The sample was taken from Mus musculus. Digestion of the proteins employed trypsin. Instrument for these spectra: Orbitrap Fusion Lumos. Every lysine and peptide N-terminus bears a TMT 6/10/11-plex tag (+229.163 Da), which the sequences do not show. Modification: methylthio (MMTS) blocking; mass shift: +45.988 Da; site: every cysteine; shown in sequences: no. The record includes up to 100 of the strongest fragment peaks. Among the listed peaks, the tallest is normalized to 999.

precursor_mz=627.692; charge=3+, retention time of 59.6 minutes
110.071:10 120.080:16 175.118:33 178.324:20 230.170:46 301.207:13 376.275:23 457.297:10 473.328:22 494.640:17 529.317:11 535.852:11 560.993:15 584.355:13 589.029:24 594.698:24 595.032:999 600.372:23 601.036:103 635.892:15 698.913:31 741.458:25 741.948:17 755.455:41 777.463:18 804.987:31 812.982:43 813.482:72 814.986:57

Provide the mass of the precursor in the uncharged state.
From (m/z − 1.00728) × 3 we get 1880.054 Da.

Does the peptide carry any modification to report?
Yes, namely phosphorylation on S10.

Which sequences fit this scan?
AVEALKEAGS[Phospho]IVR
Chance of being right: 0.99
Not ruled out: none in contention

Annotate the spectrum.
{"y(1)": 175.12, "b(1)": 301.21, "b(3)": 529.32, "b(6)(2+)": 535.85, "b(7)(2+)": 600.37, "b(8)(2+)": 635.89, "y(6)-H3PO4": 584.36, "y(12)-H3PO4(2+)": 741.95, "b(10)-H3PO4(2+)": 698.91, "b(11)-H3PO4(2+)": 755.46, "b(12)-H3PO4(2+)": 804.99, "precursor-H3PO4(3+)": 595.03, "intact tag": 230.17}

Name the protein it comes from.
Disks large homolog 2 (Dlg2, Q91XM9), residues 166 to 178 (not unique: other genes encoding it, 5).

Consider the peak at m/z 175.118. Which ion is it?
The signal at m/z 175.118 is annotated y(1): the last residue (R), charge 1+.

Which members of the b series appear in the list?
b1, b3, b6, b7 and b8.